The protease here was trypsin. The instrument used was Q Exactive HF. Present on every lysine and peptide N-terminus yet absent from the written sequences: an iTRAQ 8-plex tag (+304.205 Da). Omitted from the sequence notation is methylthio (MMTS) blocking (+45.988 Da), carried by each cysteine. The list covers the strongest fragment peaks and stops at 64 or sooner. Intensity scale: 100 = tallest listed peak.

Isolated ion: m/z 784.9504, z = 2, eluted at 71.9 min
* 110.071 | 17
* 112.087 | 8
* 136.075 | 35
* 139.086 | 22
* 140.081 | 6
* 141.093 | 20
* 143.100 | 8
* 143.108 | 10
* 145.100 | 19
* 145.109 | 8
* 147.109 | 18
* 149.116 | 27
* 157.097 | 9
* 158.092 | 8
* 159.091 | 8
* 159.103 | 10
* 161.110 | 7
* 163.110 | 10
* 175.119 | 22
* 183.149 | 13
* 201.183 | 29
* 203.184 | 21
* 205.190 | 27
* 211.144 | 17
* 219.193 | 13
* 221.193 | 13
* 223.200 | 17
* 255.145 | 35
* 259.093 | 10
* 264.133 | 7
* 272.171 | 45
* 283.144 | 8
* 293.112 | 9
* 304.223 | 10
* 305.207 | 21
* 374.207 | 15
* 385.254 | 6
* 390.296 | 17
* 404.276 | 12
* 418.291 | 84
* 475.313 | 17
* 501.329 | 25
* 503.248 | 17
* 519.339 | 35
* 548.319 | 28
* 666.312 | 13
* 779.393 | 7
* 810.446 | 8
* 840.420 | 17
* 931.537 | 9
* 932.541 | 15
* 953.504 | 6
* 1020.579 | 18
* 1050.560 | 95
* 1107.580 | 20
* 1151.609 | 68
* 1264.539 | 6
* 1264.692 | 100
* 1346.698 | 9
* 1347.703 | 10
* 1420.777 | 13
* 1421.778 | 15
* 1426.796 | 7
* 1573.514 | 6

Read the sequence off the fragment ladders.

The precursor ion at m/z 784.9504 carries charge 2+, so its neutral mass is 1567.886 Da.

Take water plus a proton (19.018) as the start and read the y series from the C-terminus:
y1 175.119: +156.101 = R
y2 272.171: +97.052 = P
y3 385.254: +113.083 = L/I
y4 548.319: +163.065 = Y
y6 840.420: +292.101 = possibly E + Y (order not shown)
y7 953.504: +113.084 = L/I
y8 1050.560: +97.056 = P
y9 1151.609: +101.049 = T
Remainder from the last y ion to MH+: 417.28 = L/I with the terminal +304.21

b ladder (N-terminus first), start = proton (1.007):
b1 418.291: +417.284 = L/I with the terminal +304.21
b2 519.339: +101.048 = T

These steps get as far as LTPL<gap 292.101>YLPR, leaving the gaps open. Read L as L or I.

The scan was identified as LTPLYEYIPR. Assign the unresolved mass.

YE weighs 292.106, for the gap of 292.101.
Total: 1567.892 Da calculated, 1567.886 Da from the precursor.

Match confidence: 99%
Explained peaks: 112.087 immonium R-NH3; 136.075 immonium Y; 158.092 y1-NH3+; 175.119 y1+; 183.149 internal PL-CO; 211.144 internal PL; 255.145 y2-NH3+; 272.171 y2+; 293.112 internal YE; 374.207 internal PLY; 385.254 y3+; 390.296 a1+; 418.291 b1+; 501.329 b2-H2O+; 503.248 internal PLYE; 519.339 b2+; 548.319 y4+; 666.312 internal PLYEY; 779.393 internal PLYEYI; 840.420 y6+; 953.504 y7+; 1050.560 y8+; 1151.609 y9+